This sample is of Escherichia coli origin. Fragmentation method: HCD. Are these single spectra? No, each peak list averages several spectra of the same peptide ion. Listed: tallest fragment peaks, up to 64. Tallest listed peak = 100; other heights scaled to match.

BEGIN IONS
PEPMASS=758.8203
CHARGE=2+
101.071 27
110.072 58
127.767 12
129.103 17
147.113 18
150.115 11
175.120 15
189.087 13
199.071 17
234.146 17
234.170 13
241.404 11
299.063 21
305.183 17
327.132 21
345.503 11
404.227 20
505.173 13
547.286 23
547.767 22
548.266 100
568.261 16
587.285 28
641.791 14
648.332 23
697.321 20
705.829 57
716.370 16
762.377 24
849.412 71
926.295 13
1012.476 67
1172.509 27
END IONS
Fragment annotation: {"849.41": "y9", "1012.48": "y10", "1172.51": "y11", "101.07": "immonium Q", "762.38": "y8", "648.33": "y7", "547.29": "y6", "327.13": "b3-18", "147.11": "y1", "305.18": "y3", "129.10": "y1-18", "199.07": "b2-18", "234.15": "y2", "505.17": "b4", "189.09": "a2"}
Ranked matches: {"DTQC[+57.0215]YSNTGGQASK": "high, 99%"}
PTMs: carbamidomethylation on C4; Matched intensity: 46%; Cleavages seen: 9 of 13; From protein: Probable pyruvate-flavodoxin oxidoreductase (ydbK, P52647); Position in protein: 990-1003; Protein's organism: Escherichia coli; Stretches of unproven order: D1-Q3, G9-Q11